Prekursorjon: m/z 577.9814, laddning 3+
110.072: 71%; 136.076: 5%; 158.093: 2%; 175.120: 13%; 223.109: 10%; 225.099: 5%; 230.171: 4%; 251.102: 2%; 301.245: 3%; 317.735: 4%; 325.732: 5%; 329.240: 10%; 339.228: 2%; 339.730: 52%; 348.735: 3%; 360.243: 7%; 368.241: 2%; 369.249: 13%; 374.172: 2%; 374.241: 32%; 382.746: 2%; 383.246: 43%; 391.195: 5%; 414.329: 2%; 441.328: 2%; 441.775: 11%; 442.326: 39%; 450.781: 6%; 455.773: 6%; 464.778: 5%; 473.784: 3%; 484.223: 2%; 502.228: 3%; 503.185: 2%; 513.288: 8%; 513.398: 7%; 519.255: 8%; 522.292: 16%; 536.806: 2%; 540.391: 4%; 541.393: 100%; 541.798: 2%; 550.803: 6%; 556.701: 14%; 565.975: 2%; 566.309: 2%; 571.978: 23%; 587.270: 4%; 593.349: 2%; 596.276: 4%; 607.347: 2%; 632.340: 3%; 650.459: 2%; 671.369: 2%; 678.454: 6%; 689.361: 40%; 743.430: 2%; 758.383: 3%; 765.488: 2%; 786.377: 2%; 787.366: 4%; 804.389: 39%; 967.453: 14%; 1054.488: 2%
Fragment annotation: 175.12: y1; 391.20: y3; 519.26: y4; 632.34: y5; 689.36: y6; 804.39: y7; 967.45: y8; 1054.49: y9; 596.28: y10^2; 329.24: b1; 442.33: b2; 541.39: b3; 678.45: b4; 339.73: b4^2; 765.49: b5; 383.25: b5^2; 464.78: b6^2; 522.29: b7^2; 550.80: b8^2; 607.35: b9^2; 671.37: b10^2; 158.09: y1-17; 374.17: y3-17; 502.23: y4-17; 786.38: y7-18; 787.37: y7-17; 587.27: y10-18^2; 374.24: b5-18^2; 455.77: b6-18^2; 513.29: b7-18^2; 541.80: b8-18^2; 301.25: a1; 414.33: a2; 513.40: a3; 650.46: a4; 571.98: p-18^3; 223.11: int(SY-28); 225.10: int(HS); 251.10: int(SY); 110.07: immonium H; 136.08: immonium Y; 230.17: cleaved tag
Likeliest peptide: (tmt)-VLVHSYN(deam)GIQSER (prob. 99%)
Modifications: a TMT 6/10/11-plex tag on the N-terminus and deamidation on N7
Chemical formula: C73[13C]4H123N20[15N]O24
Calculated monoisotopic mass: 1730.9154 Da
Precursor mass error: +4.0 ppm
Bonds covered: 11 of 12
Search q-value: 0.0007
Observed mass: 1730.922 Da
Residues the ladder does not order: S11-E12

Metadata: In terms of species, the sample is from Chlamydomonas reinhardtii. Experimental condition: material: extracellular vesicles from culture medium. The peptides result from digestion with trypsin. Note that the data were acquired on Orbitrap Fusion with HCD fragmentation.